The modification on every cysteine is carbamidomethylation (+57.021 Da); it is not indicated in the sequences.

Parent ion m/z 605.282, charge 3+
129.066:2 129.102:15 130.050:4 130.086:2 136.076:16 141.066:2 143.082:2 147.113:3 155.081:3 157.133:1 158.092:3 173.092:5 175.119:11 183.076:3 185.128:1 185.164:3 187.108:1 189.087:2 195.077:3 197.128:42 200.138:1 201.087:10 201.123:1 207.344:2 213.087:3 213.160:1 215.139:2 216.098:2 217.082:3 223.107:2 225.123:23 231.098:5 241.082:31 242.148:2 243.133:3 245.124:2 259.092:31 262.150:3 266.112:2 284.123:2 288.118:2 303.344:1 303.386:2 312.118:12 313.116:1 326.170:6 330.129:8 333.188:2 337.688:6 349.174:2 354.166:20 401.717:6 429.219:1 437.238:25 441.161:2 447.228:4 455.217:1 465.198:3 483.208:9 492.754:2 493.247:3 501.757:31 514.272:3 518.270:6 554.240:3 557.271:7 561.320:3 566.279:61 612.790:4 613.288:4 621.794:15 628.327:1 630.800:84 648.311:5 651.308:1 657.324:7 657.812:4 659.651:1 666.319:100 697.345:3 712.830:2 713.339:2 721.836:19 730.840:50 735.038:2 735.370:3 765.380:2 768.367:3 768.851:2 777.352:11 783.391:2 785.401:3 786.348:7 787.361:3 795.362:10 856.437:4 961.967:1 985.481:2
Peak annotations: y1 (175.119); y2 (262.150); y3 (333.188); y4 (447.228); y5 (518.270); y6^2+ (337.688); y7^2+ (401.717); y8^2+ (437.238); y9^2+ (501.757); y10^2+ (566.279); y11^2+ (630.800); y12^2+ (666.319); y13^2+ (730.840); y14^2+ (795.362); b2 (225.123); b3 (354.166); b4 (483.208); b5 (554.240); y1-NH3 (158.092); y2-NH3 (245.124); y4-H2O (429.219); y7-NH3 (785.401); y8-NH3 (856.437); y9-NH3 (985.481); y9-H2O^2+ (492.754); y9-NH3^2+ (493.247); y10-H2O^2+ (557.271); y11-H2O^2+ (621.794); y13-H2O^2+ (721.836); y14-H2O^2+ (786.348); b4-H2O (465.198); a2 (197.128); a3 (326.170); a4 (455.217); internal-EA-CO (173.092); internal-EA-H2O (183.076); internal-EA (201.087); internal-LE-CO (215.139); internal-EE-CO (231.098); internal-EE-H2O (241.082); internal-LE (243.133); internal-EE (259.092); internal-EEA-H2O (312.118); internal-EEA (330.129)
Match: (pyro)-QLEEAEEEAQRANASR (prob. 99%)
Modifications: cyclisation to pyroglutamate on the N-terminus | Monoisotopic mass: 1812.8238 Da | Cleavages seen: 14 of 15 | Observed mass: 1812.824 Da

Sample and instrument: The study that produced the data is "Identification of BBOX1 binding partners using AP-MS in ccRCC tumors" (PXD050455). The sample material stems from Homo sapiens. Experimental condition: material: cell-derived xenograft tumor; extract: HA-agarose immunoprecipitate, tryptic digest. Enzymatic digestion was performed using trypsin. Fragment spectra were generated by HCD and measured on Q Exactive HF.